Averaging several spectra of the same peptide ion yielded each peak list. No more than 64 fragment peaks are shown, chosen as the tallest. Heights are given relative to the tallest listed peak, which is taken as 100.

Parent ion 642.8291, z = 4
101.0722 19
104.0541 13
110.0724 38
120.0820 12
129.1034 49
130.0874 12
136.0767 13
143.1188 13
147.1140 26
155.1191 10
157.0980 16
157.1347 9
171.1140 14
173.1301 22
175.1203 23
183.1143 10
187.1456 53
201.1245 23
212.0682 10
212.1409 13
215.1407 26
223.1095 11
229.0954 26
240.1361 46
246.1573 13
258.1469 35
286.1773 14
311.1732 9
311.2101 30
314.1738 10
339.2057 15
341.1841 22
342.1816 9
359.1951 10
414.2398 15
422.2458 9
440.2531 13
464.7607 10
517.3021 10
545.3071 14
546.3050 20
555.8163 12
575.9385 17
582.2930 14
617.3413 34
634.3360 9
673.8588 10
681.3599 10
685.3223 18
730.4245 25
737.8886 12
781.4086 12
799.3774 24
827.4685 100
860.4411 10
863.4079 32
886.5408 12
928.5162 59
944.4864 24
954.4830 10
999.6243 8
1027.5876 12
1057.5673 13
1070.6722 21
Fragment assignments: [(175.12, "y(1) +R"), (546.31, "y(5)"), (617.34, "y(6) +A"), (730.42, "y(7) +L"), (685.32, "b(11)++"), (799.38, "b(13)++ +VE"), (863.41, "b(14)++ +Q"), (575.94, "b(14)+++"), (342.18, "int AAQA"), (101.07, "immonium Q"), (104.05, "immonium M"), (110.07, "immonium H")]
Rank 1: TMQRDDVTREHVEQILAAQATR (strong)
PTMs: none; Theoretical neutral mass: 2567.2874 Da; Bond coverage: 7 of 21; Species: Escherichia coli

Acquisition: The sample was taken from Escherichia coli. Peptide fragmentation: HCD.